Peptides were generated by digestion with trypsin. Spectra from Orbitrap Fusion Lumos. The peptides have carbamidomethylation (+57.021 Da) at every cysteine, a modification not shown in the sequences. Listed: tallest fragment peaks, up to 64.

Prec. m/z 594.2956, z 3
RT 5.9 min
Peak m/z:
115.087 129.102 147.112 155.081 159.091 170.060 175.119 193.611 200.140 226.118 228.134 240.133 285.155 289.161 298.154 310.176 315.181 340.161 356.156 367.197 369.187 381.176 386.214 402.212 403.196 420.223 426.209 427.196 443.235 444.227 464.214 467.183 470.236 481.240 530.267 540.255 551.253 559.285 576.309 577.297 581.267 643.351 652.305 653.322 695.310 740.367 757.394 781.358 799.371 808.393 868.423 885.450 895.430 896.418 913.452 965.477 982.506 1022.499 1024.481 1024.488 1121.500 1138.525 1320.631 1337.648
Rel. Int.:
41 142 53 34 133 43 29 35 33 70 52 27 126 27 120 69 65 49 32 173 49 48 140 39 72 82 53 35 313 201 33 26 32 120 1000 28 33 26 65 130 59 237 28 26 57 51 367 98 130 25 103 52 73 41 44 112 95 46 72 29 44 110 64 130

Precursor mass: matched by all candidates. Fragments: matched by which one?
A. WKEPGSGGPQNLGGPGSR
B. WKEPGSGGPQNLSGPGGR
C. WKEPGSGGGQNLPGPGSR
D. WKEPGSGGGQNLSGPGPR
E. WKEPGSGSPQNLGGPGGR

Candidate B, WKEPGSGGPQNLSGPGGR. b and y ions matched: 14 for A, 17 for B, 6 for C, 6 for D and 8 for E.

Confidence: 98%
Fragment annotation: internal PG 155.081 | imm W 159.091 | y1 175.119 | y4^2 193.611 | internal NL-CO 200.140 | internal PQ 226.118 | internal NL 228.134 | y3 289.161 | b2-NH3 298.154 | b2 315.181 | internal PQN 340.161 | internal PGSGG 356.156 | y4-NH3 369.187 | y4 386.214 | b3-H2O 426.209 | b3-NH3 427.196 | y5 443.235 | b3 444.227 | y6 530.267 | b5-NH3 581.267 | y7 643.351 | y8-NH3 740.367 | y8 757.394 | b8-H2O 781.358 | b8 799.371 | y9-NH3 868.423 | y9 885.450 | b9 896.418 | y10-NH3 965.477 | y10 982.506 | y11-NH3 1022.499 | b10 1024.488 | b11-NH3 1121.500 | b11 1138.525 | b13-H2O 1320.631 | y15 1337.648